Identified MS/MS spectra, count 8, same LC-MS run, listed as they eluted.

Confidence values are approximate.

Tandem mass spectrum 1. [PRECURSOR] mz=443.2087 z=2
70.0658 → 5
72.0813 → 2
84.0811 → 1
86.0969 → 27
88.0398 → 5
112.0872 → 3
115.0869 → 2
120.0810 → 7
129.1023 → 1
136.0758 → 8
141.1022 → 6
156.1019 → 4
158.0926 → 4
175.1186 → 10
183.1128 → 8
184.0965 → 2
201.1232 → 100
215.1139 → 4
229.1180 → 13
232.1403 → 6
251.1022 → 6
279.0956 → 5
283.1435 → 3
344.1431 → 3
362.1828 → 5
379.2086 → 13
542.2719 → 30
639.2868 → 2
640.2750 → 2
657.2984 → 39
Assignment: DLDYFGR
Est. probability: 99%
Modifications: none; Molecular formula: C40H56N10O13; Monoisotopic mass: 884.4028 Da; Matched intensity: 90%; Bond coverage: 5 of 6; Protein: SHSP domain-containing protein (DPMN_089062, A0A9D4KV85)
Peak identities: 86.10 is immonium L/I; 88.04 is a1+; 112.09 is immonium R-NH3; 120.08 is immonium F; 136.08 is immonium Y; 158.09 is y1-NH3+; 175.12 is y1+; 201.12 is a2+; 215.11 is y2-NH3+; 229.12 is b2+; 232.14 is y2+; 251.10 is DY-CO internal; 279.10 is DY internal; 344.14 is b3+; 362.18 is y3-NH3+; 379.21 is y3+; 542.27 is y4+; 639.29 is y5-H2O+; 640.28 is y5-NH3+; 657.30 is y5+

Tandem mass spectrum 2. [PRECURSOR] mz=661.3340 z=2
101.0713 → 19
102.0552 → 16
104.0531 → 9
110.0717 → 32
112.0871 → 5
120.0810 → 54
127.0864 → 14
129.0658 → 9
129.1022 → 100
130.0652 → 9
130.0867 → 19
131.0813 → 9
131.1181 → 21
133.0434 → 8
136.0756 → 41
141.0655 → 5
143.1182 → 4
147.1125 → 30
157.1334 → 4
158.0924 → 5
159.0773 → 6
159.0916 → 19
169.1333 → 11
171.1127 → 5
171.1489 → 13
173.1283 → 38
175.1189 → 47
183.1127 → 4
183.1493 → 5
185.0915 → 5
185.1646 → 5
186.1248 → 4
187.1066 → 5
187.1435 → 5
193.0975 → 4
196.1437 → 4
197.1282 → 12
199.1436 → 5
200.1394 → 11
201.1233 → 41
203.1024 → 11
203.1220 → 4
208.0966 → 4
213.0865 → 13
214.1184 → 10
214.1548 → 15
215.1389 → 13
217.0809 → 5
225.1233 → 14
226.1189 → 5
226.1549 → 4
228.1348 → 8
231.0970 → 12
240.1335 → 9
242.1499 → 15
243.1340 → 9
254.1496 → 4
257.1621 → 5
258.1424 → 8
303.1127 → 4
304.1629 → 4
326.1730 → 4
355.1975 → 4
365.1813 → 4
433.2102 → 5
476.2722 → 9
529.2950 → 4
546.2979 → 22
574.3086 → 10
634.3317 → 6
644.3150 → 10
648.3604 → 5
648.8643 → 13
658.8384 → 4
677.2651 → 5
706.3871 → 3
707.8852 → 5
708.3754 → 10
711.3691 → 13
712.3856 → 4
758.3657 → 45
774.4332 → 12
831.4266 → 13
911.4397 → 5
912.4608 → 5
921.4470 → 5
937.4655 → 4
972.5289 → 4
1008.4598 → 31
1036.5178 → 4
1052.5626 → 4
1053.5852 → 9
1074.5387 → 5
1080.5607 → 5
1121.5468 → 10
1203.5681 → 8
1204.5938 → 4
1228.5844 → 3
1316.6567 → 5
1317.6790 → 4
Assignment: SLISYPDIEER
Est. probability: 99%
Modifications: none; Molecular formula: C58H92N14O21; Monoisotopic mass: 1320.6561 Da; Matched intensity: 28%; Bond coverage: 8 of 10; Protein: Chitin-binding type-2 domain-containing protein (DPMN_064731, A0A9D4CE42)
Peak identities: 102.06 is immonium E; 112.09 is immonium R-NH3; 136.08 is immonium Y; 158.09 is y1-NH3+; 173.13 is a2+; 175.12 is y1+; 183.11 is b2-H2O+; 201.12 is b2+; 304.16 is y2+; 326.17 is PDI internal; 433.21 is y3+; 546.30 is y4+; 758.37 is y6+; 921.45 is y7+; 1008.46 is y8+; 1121.55 is y9+

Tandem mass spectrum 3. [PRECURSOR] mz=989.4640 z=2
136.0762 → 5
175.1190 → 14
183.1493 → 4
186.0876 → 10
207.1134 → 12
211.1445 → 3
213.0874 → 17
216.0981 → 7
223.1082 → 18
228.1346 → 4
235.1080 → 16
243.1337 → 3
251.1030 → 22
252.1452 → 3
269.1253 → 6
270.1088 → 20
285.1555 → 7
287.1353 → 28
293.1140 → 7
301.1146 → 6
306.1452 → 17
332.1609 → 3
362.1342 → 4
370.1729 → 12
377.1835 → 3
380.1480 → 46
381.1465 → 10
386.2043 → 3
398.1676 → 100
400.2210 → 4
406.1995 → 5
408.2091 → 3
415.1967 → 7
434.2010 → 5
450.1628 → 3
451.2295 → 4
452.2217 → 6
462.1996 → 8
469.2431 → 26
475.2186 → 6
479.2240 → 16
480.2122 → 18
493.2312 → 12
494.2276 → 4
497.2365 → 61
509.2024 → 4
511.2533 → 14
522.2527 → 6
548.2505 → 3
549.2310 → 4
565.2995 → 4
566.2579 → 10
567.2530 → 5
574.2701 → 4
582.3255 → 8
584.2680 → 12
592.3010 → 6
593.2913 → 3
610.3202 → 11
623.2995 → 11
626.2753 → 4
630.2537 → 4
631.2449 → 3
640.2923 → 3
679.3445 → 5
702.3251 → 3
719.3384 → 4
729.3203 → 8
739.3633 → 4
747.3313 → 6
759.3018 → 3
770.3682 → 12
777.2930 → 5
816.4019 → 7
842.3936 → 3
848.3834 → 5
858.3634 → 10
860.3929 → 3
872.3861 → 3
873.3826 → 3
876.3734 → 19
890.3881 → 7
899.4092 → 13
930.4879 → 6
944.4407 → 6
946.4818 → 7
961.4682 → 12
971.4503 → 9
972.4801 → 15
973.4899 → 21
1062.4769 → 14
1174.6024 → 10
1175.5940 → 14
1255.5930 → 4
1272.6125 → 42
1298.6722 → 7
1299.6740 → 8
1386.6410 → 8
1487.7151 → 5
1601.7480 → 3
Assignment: SFAANTNPLYEFTNSSSK
Est. probability: 99%
Modifications: none; Molecular formula: C87H128N22O31; Monoisotopic mass: 1976.9116 Da; Matched intensity: 16%; Bond coverage: 11 of 17; Protein: Uncharacterized protein (DPMN_012013, A0A9D4N1L6)
Peak identities: 136.08 is immonium Y; 207.11 is a2+; 235.11 is b2+; 306.15 is b3+; 377.18 is b4+; 408.21 is y4+; 522.25 is y5+; 623.30 is y6+; 770.37 is y7+; 899.41 is y8+; 1062.48 is y9+; 1255.59 is y11-NH3+; 1272.61 is y11+; 1487.72 is y13+; 1601.75 is y14+

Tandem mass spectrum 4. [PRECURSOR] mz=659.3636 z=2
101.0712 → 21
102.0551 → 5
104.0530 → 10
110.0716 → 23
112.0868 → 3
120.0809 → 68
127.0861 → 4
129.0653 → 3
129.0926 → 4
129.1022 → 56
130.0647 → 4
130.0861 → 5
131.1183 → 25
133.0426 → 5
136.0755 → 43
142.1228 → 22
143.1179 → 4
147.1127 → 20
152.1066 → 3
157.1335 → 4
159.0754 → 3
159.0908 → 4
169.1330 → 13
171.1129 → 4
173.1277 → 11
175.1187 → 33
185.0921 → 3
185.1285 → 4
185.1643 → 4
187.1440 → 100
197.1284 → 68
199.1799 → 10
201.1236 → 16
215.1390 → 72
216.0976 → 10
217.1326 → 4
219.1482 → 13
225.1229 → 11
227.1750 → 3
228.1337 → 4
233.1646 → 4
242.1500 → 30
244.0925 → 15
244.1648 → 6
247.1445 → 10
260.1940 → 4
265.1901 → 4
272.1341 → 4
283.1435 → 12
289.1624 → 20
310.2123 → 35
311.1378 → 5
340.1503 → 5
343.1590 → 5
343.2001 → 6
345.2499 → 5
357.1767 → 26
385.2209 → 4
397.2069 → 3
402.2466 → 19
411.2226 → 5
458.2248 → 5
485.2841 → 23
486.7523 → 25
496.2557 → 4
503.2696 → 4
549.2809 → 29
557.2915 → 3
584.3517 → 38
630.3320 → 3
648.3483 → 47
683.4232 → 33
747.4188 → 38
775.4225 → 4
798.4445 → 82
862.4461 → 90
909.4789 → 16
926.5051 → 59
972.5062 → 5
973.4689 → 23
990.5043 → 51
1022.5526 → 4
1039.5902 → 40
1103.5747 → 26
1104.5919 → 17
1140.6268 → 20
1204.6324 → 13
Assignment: ITLQDVVM(+15.99)LNR
Est. probability: 99%
Modifications: oxidation on M8; Molecular formula: C56H100N16O18S; Monoisotopic mass: 1316.7122 Da; Matched intensity: 66%; Bond coverage: 10 of 10; Protein: Ras GTPase-activating-like protein IQGAP1 (DPMN_106592, A0A9D4K591)
Peak identities: 101.07 is immonium Q; 104.05 is immonium M; 112.09 is immonium R-NH3; 175.12 is y1+; 187.14 is a2+; 197.13 is b2-H2O+; 215.14 is b2+; 216.10 is QD-CO internal; 228.13 is LN internal; 242.15 is LQ internal; 244.09 is QD internal; 272.13 is y2-NH3+; 289.16 is y2+; 310.21 is b3-H2O+; 343.16 is QDV internal; 343.20 is TLQ internal; 357.18 is LQD internal; 385.22 is y3-NH3+; 402.25 is y3+; 458.22 is TLQD internal; 485.28 is y4-CH4SO+; 486.75 is y8-H2O++; 549.28 is y4+; 584.35 is y5-CH4SO+; 648.35 is y5+; 683.42 is y6-CH4SO+; 747.42 is y6+; 798.44 is y7-CH4SO+; 862.45 is y7+; 926.51 is y8-CH4SO+; 973.47 is y8-NH3+; 990.50 is y8+; 1039.59 is y9-CH4SO+; 1204.63 is y10+

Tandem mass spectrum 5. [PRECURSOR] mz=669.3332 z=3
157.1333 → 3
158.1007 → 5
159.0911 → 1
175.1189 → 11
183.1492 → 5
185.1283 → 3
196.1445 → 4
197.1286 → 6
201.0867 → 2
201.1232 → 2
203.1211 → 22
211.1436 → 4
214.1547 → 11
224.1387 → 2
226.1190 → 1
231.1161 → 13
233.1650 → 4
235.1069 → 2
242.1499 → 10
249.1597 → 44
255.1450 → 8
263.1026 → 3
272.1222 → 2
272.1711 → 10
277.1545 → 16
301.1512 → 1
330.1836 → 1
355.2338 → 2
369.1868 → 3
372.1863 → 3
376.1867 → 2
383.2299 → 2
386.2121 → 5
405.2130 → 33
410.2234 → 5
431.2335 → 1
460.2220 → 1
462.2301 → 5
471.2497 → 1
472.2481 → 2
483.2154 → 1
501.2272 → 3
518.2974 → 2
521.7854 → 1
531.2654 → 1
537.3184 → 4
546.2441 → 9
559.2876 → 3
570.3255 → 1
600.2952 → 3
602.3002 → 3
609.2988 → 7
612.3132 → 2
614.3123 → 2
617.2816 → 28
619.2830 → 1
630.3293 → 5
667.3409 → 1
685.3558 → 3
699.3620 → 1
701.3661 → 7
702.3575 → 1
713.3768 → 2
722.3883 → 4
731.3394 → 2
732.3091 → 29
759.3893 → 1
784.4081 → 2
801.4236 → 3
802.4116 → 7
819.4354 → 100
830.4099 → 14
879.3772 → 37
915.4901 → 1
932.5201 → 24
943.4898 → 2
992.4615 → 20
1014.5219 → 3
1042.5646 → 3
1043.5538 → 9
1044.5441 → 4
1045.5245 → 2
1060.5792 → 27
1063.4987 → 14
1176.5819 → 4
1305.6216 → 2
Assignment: MVVTGAAAEIALFDAC(+57.02)NPR
Est. probability: 99%
Modifications: carbamidomethylation on C16; Molecular formula: C86H140N24O27S2; Monoisotopic mass: 2004.9761 Da; Matched intensity: 40%; Bond coverage: 16 of 18; Protein: Platelet-derived growth factor (PDGF) family profile domain-containing protein (DPMN_116218, A0A9D4QTC7)
Peak identities: 175.12 is y1+; 203.12 is a2+; 231.12 is b2+; 255.15 is y2-NH3+; 272.12 is AAE internal; 272.17 is y2+; 301.15 is TGAA internal; 330.18 is b3+; 369.19 is y3-NH3+; 376.19 is LFD internal; 386.21 is y3+; 431.23 is b4+; 546.24 is y4+; 559.29 is b6+; 612.31 is b7-H2O+; 617.28 is y5+; 630.33 is b7+; 701.37 is b8+; 732.31 is y6+; 802.41 is a9+; 830.41 is b9+; 879.38 is y7+; 915.49 is a10+; 943.49 is b10+; 992.46 is y8+; 1014.52 is b11+; 1063.50 is y9+; 1176.58 is y10+; 1305.62 is y11+
Probable co-eluting peptide: YIQLPLFSAER/2 at m/z 668.87, with 277.15 is b2+; 405.21 is b3+; 462.23 is y4+; 518.30 is b4+; 609.30 is y5+; 819.44 is y7+; 932.52 is y8+; 1060.58 is y9+

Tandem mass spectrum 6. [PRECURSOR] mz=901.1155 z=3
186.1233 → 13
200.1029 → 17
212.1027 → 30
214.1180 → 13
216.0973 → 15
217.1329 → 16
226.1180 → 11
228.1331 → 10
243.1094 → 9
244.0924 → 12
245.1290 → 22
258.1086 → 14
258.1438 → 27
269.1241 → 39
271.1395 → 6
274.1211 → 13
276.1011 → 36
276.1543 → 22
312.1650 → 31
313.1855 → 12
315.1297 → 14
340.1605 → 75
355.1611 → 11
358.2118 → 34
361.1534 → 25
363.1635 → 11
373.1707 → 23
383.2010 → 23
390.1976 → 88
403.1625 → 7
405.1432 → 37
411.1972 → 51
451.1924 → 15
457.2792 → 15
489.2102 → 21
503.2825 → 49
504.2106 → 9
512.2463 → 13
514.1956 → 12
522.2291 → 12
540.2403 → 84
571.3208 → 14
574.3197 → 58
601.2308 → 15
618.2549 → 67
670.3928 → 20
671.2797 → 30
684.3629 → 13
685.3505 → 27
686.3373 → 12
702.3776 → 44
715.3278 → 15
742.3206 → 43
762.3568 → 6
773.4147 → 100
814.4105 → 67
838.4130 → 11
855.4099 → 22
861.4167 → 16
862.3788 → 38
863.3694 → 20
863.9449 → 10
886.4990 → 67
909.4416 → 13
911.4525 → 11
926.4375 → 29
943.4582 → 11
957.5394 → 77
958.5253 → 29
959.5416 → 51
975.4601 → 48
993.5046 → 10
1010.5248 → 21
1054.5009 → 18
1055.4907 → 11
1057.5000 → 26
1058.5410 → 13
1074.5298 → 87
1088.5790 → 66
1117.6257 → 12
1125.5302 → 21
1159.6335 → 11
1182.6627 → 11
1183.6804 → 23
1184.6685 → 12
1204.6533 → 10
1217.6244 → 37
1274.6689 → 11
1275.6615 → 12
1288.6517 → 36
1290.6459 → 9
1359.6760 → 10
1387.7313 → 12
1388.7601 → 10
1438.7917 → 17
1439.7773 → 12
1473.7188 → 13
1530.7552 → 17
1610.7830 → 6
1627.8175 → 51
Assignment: NVM(+15.99)QEPFLVPGGGAAEMALAQALNEK
Est. probability: 99%
Modifications: oxidation on M3; Molecular formula: C117H189N31O38S2; Monoisotopic mass: 2700.3251 Da; Matched intensity: 68%; Bond coverage: 21 of 25
Peak identities: 186.12 is a2+; 200.10 is AQ internal; 212.10 is PGG internal; 214.12 is b2+; 216.10 is NE-CO internal; 217.13 is PF-CO internal; 228.13 is LN internal; 243.11 is GGGA internal; 244.09 is NE internal; 245.13 is PF internal; 258.11 is QE internal; 258.14 is y2-H2O+; 269.12 is PGGG internal; 271.14 is AQA internal; 276.10 is M(+15.99)Q internal; 276.15 is y2+; 313.19 is LAQ internal; 340.16 is PGGGA internal; 355.16 is QEP internal; 358.21 is PFL internal; 361.15 is b3+; 373.17 is y3-NH3+; 390.20 is y3+; 403.16 is AAEM internal; 405.14 is M(+15.99)QE internal; 411.20 is PGGGAA internal; 457.28 is PFLV internal; 489.21 is b4+; 503.28 is y4+; 504.21 is VM(+15.99)QE internal; 574.32 is y5+; 601.23 is b5-NH3+; 618.25 is b5+; 684.36 is y6-H2O+; 685.35 is y6-NH3+; 702.38 is y6+; 773.41 is y7+; 814.41 is y17++; 862.38 is b7+; 863.94 is y18++; 886.50 is y8+; 957.54 is y9+; 975.46 is b8+; 1010.52 is b9-CH4SO+; 1057.50 is b9-NH3+; 1074.53 is b9+; 1088.58 is y10+; 1217.62 is y11+; 1288.65 is y12+; 1359.68 is y13+; 1473.72 is y15+; 1530.76 is y16+; 1610.78 is y17-NH3+; 1627.82 is y17+

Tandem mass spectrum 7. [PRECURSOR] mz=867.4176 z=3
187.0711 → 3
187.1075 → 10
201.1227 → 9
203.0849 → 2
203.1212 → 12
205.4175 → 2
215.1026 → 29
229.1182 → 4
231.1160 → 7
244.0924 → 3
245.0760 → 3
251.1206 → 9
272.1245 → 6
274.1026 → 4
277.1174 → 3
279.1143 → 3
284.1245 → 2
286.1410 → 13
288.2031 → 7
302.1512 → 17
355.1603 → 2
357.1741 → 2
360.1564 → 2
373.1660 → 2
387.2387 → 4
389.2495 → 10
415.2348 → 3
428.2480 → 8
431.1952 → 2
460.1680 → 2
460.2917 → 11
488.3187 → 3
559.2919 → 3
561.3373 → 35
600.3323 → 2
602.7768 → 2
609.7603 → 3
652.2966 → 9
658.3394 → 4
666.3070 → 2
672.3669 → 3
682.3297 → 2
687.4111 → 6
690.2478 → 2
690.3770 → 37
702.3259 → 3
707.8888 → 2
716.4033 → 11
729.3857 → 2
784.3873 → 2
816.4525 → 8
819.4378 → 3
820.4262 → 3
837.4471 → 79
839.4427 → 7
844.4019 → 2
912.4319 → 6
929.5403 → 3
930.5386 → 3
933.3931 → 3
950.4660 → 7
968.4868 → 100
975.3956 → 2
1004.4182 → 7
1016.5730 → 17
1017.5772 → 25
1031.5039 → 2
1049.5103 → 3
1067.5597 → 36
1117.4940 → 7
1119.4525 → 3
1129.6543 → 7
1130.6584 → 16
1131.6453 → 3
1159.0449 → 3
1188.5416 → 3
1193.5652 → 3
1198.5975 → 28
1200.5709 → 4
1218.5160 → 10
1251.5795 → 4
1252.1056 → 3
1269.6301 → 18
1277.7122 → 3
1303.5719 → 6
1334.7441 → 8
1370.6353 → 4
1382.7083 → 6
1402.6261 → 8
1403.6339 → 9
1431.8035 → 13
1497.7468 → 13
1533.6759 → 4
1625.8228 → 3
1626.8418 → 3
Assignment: VDASGEDETAKDLAMVMFETATLR
Est. probability: 90%
Modifications: none; Molecular formula: C109H178N28O41S2; Monoisotopic mass: 2599.2146 Da; Matched intensity: 68%; Bond coverage: 16 of 23; Protein: Histidine kinase/HSP90-like ATPase domain-containing protein (DPMN_005153, A0A9D4MS56)
Peak identities: 187.07 is DA internal; 187.11 is a2+; 201.12 is DL-CO internal; 203.08 is AM internal; 203.12 is MV-CO internal; 215.10 is b2+; 229.12 is DL internal; 231.12 is MV internal; 245.08 is ED internal; 251.12 is MF-CO internal; 274.10 is DAS internal; 277.12 is FE internal; 279.11 is MF internal; 286.14 is b3+; 288.20 is y2+; 355.16 is b4-H2O+; 373.17 is b4+; 389.25 is y3+; 415.23 is LAMV internal; 428.25 is AKDL internal; 431.20 is DLAM internal; 460.29 is y4+; 561.34 is y5+; 609.76 is b12++; 666.31 is b13++; 672.37 is y6-H2O+; 690.38 is y6+; 819.44 is y7-H2O+; 820.43 is y7-NH3+; 837.45 is y7+; 950.47 is y8-H2O+; 968.49 is y8+; 975.40 is b10+; 1067.56 is y9+; 1193.57 is y22++; 1198.60 is y10+; 1218.52 is b12+; 1269.63 is y11+; 1382.71 is y12+; 1402.63 is b14+; 1403.63 is b14+ M+1; 1497.75 is y13+; 1533.68 is b15+; 1625.82 is y14+
Probable co-eluting peptide: LGMPGFLSLEAQSLLR/2 at m/z 866.48, with 302.15 is b3+; 488.32 is y4+; 687.41 is y6+; 816.45 is y7+; 929.54 is y8+; 1016.57 is y9+; 1129.65 is y10+

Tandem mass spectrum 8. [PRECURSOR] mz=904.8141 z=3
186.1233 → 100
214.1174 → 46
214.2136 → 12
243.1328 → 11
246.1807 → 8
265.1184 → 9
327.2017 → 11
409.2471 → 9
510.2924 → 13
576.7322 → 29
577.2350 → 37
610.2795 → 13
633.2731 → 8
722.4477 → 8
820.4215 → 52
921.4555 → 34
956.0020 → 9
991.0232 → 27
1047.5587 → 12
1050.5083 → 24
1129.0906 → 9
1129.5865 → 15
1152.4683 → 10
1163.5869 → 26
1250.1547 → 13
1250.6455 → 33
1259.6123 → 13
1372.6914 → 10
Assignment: NVLEYLAITEVVDRMEDLVTYVK
Est. probability: 90%
Modifications: none; Molecular formula: C122H198N28O39S; Monoisotopic mass: 2711.4092 Da; Matched intensity: 54%; Bond coverage: 9 of 22; Protein: Vinculin (DPMN_012852, A0A9D4N7T8)
Peak identities: 186.12 is a2+; 214.12 is b2+; 243.13 is LE internal; 246.18 is y2+; 265.12 is TY internal; 327.20 is b3+; 409.25 is y3+; 510.29 is y4+; 722.45 is y6+; 991.02 is y17++; 1047.56 is y18++; 1129.09 is y19++; 1129.59 is b10-NH3+; 1250.15 is y21++; 1250.65 is y21++ M+1

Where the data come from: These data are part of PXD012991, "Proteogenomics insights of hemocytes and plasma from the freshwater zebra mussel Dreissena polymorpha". Organism of origin: Dreissena polymorpha. Proteogenomic study of zebra mussel hemolymph combining RNA-seq-derived protein databases with shotgun proteomics to discover immune proteins in hemocytes and plasma. Four hemolymph-derived protein samples were analysed. The sample was digested using trypsin. Note that the instrument was Q Exactive.